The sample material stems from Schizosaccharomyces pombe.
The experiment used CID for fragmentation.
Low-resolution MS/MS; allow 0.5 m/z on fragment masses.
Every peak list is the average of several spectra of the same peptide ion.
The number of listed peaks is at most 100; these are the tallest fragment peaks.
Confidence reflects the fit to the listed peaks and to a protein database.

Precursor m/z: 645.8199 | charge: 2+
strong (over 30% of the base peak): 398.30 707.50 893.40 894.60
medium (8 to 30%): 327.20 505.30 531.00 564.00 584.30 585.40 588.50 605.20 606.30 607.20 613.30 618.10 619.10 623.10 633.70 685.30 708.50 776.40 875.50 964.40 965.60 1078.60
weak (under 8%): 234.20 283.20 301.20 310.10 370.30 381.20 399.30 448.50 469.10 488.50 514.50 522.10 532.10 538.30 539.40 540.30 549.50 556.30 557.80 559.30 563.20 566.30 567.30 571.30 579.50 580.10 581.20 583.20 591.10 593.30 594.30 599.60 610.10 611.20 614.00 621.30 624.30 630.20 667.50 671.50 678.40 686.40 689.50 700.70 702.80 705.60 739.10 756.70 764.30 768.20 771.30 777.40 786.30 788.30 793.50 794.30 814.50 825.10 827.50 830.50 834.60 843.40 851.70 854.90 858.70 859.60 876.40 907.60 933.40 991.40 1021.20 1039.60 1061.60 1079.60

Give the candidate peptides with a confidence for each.
DPNAWTTGTLSK - confident, 99%

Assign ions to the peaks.
234.20 = y2 +SK, 505.30 = y5 +GTL, 606.30 = y6 +T, 707.50 = y7 +T, 893.40 = y8 +W, 964.40 = y9 +A, 1078.60 = y10 +N, 327.20 = b3 +DPN, 398.30 = b4 +A, 584.30 = b5 +W, 685.30 = b6 +T, 786.30 = b7 +T, 843.40 = b8 +G, 689.50 = y7-H2O, 875.50 = y8-H2O, 1061.60 = y10-NH3, 531.00 = y10-H2O 2+, 310.10 = b3-NH3, 381.20 = b4-NH3, 566.30 = b5-H2O, 567.30 = b5-NH3, 1039.60 = b10-H2O, 556.30 = a5, 588.50 = y11 2+ or y6-H2O, 399.30 = b4 M+1, 585.40 = b5 M+1, 607.20 = y6 M+1, 686.40 = b6 M+1, 708.50 = y7 M+1, 894.60 = y8 M+1, 965.60 = y9 M+1, 1079.60 = y10 M+1

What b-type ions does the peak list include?
b3, b4, b5, b6, b7 and b8.

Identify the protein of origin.
Large ribosomal subunit protein mL58 (mrpl20, O94723), residues 126 to 137.

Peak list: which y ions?
y2, y5, y6, y7, y8, y9 and y10.

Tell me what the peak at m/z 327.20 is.
For m/z 327.20, the assignment is b3: the first 3 residues (DPN), charge 1+.